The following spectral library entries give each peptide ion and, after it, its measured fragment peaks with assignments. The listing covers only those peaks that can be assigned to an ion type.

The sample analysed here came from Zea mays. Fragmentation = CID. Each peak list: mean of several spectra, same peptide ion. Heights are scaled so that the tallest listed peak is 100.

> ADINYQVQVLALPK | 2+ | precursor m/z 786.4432
768.486|100% = y7
995.610|96% = y9
867.557|93% = y8
577.253|49% = b5
541.362|43% = y5
1158.669|42% = y10
244.160|39% = y2
414.190|38% = b4
549.261|29% = a5
357.245|28% = y3
428.279|24% = y4
640.431|24% = y6
688.282|24% = b6-NH3
777.922|23% = precursor-NH3^2
705.310|23% = b6
1272.725|19% = y11
804.381|18% = b7
932.436|16% = b8
1031.505|14% = b9
693.403|13% = y12^2
915.406|11% = b8-NH3
751.454|11% = y7-NH3
292.125|8% = internal YQ
How sure: high, 99%

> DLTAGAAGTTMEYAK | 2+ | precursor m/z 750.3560
971.441|100% = y9
900.401|60% = y8
1099.494|54% = y11
641.284|36% = y5
511.244|31% = b6-H2O
742.333|31% = y6
843.389|31% = y7
1042.469|27% = y10
529.250|26% = b6
330.165|26% = b3
582.280|24% = b7-H2O
741.844|19% = precursor-NH3^2
501.258|18% = a6
312.145|16% = b3-H2O
1101.509|15% = b12-H2O
1170.541|15% = y12
401.200|13% = b4
383.188|13% = b4-H2O
1102.496|13% = b12-H2O isotope
458.215|12% = b5
1271.570|10% = y13
413.195|10% = y7-H2O^2
260.124|10% = internal GTT
364.148|9% = internal EYA
How sure: high, 99%

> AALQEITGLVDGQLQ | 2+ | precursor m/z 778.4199
897.492|100% = b9
626.339|91% = b6
996.557|65% = b10
727.388|56% = b7
560.258|52% = y5
930.475|51% = y9
829.431|51% = y8
659.326|50% = y6
766.398|48% = b8-H2O
260.154|45% = y2
830.424|36% = y8 isotope
301.110|34% = internal DGQ
598.345|33% = a6
767.390|26% = b8-NH3
400.174|26% = internal VDGQ
772.407|26% = y7
414.190|26% = internal DGQL
543.232|26% = y5-NH3
869.501|25% = a9
1297.662|25% = b13 isotope
445.233|21% = y4
609.315|18% = b6-NH3
1296.662|17% = b13
496.232|17% = b5-NH3
484.272|16% = internal LQEI
1043.558|16% = y10
384.219|15% = b4
How sure: high, 99%